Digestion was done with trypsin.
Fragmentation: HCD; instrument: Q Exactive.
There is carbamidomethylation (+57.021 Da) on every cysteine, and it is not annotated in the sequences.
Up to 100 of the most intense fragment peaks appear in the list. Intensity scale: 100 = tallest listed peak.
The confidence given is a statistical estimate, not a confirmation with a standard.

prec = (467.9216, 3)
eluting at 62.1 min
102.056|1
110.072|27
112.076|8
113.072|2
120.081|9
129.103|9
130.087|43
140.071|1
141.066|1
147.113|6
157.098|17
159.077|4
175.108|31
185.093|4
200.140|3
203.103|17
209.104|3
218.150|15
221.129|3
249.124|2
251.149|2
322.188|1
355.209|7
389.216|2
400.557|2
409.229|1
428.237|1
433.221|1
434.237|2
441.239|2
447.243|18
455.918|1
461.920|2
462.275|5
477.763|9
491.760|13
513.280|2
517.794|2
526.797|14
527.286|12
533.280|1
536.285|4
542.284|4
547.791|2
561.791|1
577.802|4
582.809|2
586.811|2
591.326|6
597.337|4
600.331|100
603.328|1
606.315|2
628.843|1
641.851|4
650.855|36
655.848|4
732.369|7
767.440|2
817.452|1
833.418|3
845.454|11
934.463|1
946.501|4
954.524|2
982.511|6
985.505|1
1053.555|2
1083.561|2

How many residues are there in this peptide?
Residues: 12.

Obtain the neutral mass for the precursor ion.
Mass (neutral) 1400.743 Da, computed as (m/z − 1.00728) × 3.

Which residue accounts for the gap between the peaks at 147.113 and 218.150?
The gap is 71.037, which matches alanine (A), residue mass 71.037.

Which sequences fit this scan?
1. TTFERGLELHAK (confidence 0.99)

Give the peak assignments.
{"y1": 147.113, "y2": 218.150, "y3": 355.209, "y5": 597.337, "y7": 767.440, "y8^2+": 462.275, "y9^2+": 526.797, "y10^2+": 600.331, "y10^3+": 400.557, "y11^2+": 650.855, "y11^3+": 434.237, "b2": 203.103, "b8": 934.463, "y1-18": 129.103, "y1-17": 130.087, "y2-18": 200.140, "y9-18^2+": 517.794, "y10-18^2+": 591.326, "y11-18^2+": 641.851, "b2-18": 185.093, "a2": 175.108, "p-18^3+": 461.920, "HA internal": 209.104, "TF-28 internal": 221.129, "TF internal": 249.124, "LH internal": 251.149, "LHA internal": 322.188, "FER internal": 433.221, "imm. E": 102.056, "imm. H": 110.072, "imm. F": 120.081}